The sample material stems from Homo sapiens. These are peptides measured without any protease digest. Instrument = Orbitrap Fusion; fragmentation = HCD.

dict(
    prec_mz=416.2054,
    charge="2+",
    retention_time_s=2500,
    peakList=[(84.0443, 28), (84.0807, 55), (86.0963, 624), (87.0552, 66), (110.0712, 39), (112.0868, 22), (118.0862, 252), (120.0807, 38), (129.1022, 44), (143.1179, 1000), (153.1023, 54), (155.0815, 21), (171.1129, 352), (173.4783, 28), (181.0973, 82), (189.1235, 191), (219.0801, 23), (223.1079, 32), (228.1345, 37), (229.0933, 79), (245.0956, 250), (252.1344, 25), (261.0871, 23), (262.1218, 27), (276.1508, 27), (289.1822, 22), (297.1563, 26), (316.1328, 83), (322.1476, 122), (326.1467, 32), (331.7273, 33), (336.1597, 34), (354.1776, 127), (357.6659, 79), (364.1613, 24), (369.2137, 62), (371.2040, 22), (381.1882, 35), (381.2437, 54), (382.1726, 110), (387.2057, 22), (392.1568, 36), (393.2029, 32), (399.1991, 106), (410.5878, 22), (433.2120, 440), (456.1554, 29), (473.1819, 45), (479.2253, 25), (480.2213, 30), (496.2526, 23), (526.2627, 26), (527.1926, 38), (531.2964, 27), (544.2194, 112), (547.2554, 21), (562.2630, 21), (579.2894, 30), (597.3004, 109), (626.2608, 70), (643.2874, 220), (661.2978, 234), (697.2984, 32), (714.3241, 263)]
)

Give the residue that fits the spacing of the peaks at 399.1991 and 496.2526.
The match is proline (P): gap 97.0535, residue mass 97.0528.

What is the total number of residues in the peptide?
It has 9 residues.

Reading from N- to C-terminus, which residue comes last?
V, that is, valine.

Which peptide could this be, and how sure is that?
GLGGNPM(ox)AV (0.99)

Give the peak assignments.
118.0862 -> y1 | 189.1235 -> y2 | 336.1597 -> y3 | 433.2120 -> y4 | 547.2554 -> y5 | 661.2978 -> y7 | 171.1129 -> b2 | 228.1345 -> b3 | 399.1991 -> b5 | 496.2526 -> b6 | 643.2874 -> b7 | 714.3241 -> b8 | 369.2137 -> y4-CH4SO | 597.3004 -> y7-CH4SO | 153.1023 -> b2-H2O | 381.1882 -> b5-H2O | 382.1726 -> b5-NH3 | 479.2253 -> b6-NH3 | 579.2894 -> b7-CH4SO | 626.2608 -> b7-NH3 | 697.2984 -> b8-NH3 | 143.1179 -> a2 | 371.2040 -> a5 | 219.0801 -> int. M(ox)A | 229.0933 -> int. GGN | 245.0956 -> int. PM(ox) | 316.1328 -> int. PM(ox)A | 326.1467 -> int. GGNP | 86.0963 -> immonium L/I | 87.0552 -> immonium N

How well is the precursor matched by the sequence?
Error in ppm: +0.7 (calculated m/z 416.2051).